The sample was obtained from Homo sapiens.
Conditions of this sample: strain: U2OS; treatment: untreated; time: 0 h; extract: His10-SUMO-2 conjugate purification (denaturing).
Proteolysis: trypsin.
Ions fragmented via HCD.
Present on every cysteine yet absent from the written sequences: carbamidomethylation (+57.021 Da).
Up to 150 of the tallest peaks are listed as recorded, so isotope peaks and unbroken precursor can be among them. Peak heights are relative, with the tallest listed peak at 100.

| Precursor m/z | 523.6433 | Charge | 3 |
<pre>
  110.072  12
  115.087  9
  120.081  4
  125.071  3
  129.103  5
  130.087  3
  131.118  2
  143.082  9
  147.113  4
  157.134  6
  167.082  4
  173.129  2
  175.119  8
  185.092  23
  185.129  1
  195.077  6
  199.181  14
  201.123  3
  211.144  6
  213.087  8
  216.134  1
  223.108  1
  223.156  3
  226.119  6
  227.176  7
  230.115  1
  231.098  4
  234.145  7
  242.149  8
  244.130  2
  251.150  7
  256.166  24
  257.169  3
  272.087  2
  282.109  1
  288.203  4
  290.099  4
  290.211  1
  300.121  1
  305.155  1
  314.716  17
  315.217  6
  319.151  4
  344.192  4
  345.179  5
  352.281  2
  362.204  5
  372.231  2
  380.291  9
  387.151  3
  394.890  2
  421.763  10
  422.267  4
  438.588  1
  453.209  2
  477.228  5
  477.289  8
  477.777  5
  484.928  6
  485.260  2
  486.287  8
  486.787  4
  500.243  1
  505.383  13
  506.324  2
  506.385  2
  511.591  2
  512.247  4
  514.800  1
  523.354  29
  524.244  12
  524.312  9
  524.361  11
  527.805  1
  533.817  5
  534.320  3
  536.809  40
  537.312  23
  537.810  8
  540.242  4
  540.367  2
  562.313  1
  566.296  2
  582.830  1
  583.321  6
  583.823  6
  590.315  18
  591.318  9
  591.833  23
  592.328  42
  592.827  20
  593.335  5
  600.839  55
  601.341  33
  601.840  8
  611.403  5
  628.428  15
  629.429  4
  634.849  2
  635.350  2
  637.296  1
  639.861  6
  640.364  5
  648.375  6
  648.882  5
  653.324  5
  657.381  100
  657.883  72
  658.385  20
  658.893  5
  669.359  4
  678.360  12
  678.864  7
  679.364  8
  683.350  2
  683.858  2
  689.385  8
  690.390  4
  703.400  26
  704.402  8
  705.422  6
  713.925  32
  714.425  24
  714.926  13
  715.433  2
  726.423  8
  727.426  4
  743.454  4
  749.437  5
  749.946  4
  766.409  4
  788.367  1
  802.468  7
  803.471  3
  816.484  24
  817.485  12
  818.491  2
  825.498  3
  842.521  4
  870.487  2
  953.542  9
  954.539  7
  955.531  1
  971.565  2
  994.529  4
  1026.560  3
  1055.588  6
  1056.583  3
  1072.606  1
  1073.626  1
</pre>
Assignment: AAILQTEVDALRLR
P(correct): 99%
Elemental formula: C68H121N21O21 | Precursor error: +2.2 ppm | Order taken from the database: A10-R12
Assigned peaks: 175.119 = y1, 288.203 = y2, 628.428 = y5, 314.716 = y5++, 743.454 = y6, 372.231 = y6++, 842.521 = y7, 421.763 = y7++, 971.565 = y8, 486.287 = y8++, 1072.606 = y9, 536.809 = y9++, 600.839 = y10++, 657.381 = y11++, 438.588 = y11+++, 713.925 = y12++, 749.437 = y13++, 143.082 = b2, 256.166 = b3, 540.367 = y4-NH3, 611.403 = y5-NH3, 726.423 = y6-NH3, 825.498 = y7-NH3, 477.777 = y8-NH3++, 1055.588 = y9-NH3, 527.805 = y9-H2O++, 591.833 = y10-H2O++, 592.328 = y10-NH3++, 648.375 = y11-H2O++, 125.071 = b2-H2O, 994.529 = b10-H2O, 689.385 = b13-NH3++, 115.087 = a2, 157.134 = int(AI-CO), 185.129 = int(AI), 199.181 = int(IL-CO), 213.087 = int(TE-H2O), 227.176 = int(IL), 230.115 = int(QT), 231.098 = int(TE), 242.149 = int(LQ), 257.169 = b3 isotope, 315.217 = y5++ isotope, 422.267 = y7++ isotope, 486.787 = y8++ isotope, 537.312 = y9++ isotope, 537.810 = y9++ 2nd isotope, 592.827 = y10-NH3++ isotope, 601.341 = y10++ isotope, 601.840 = y10++ 2nd isotope, 629.429 = y5 isotope, 648.882 = y11-H2O++ isotope, 657.883 = y11++ isotope, 658.385 = y11++ 2nd isotope, 658.893 = y11++ 3rd isotope, 714.425 = y12++ isotope, 714.926 = y12++ 2nd isotope, 715.433 = y12++ 3rd isotope, 727.426 = y6-NH3 isotope, 1056.583 = y9-NH3 isotope